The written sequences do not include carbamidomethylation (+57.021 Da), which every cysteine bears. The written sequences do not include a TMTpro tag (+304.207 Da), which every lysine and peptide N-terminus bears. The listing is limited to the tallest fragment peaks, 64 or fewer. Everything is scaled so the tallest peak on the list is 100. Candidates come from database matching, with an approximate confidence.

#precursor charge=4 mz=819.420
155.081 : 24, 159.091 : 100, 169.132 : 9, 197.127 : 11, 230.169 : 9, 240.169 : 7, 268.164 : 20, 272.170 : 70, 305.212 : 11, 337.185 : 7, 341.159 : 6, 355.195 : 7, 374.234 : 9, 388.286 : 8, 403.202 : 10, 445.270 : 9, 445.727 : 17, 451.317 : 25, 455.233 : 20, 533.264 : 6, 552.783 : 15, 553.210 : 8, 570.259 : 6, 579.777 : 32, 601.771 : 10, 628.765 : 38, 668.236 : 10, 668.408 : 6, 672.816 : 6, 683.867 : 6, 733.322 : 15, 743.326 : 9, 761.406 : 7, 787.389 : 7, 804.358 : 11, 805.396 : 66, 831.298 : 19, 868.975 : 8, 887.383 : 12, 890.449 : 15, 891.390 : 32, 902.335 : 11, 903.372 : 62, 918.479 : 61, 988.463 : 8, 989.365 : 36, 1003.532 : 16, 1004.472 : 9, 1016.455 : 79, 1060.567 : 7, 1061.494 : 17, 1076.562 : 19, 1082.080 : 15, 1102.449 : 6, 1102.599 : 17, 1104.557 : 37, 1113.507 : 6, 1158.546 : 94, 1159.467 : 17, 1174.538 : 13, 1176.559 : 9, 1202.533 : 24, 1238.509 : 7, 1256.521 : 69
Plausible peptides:
1. S(+79.97)AAEEQLPSELSLVAGDVEKPSSSR - 0.45
Identified fragments: {"533.264": "y5", "683.867": "y23⁴⁺", "743.326": "b4", "1113.507": "b7", "445.270": "b2-H3PO4", "305.212": "whole tag"}

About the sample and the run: Recorded for this sample: fraction: 6. Proteolysis was carried out with trypsin. The spectra were recorded with HCD fragmentation.